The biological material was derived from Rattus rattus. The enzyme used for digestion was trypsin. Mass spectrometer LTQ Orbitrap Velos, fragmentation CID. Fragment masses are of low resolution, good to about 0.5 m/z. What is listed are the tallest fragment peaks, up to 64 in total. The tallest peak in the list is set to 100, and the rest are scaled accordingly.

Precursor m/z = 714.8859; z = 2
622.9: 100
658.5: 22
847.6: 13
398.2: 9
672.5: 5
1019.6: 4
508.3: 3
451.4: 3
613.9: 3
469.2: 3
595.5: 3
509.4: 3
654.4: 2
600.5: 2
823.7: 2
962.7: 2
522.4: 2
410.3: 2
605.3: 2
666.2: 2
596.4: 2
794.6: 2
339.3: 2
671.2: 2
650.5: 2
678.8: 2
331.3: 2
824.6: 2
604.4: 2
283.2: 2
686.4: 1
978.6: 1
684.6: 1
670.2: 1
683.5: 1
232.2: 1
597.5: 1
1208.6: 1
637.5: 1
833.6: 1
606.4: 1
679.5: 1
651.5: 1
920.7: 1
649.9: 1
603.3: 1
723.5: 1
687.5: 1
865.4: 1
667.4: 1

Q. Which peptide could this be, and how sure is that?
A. (+42.01)-AAPGAGDPLDAK(+304.21)
Chance of being right: 99%
Competing matches: -

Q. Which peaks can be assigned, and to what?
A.
ion	m/z
y10++	622.9
y11++	658.5
y5+	847.6
y7+	1019.6
y1+	451.4
y10-H2O++	613.9
y6+	962.7
y2+	522.4
b5+	410.3
y3+	637.5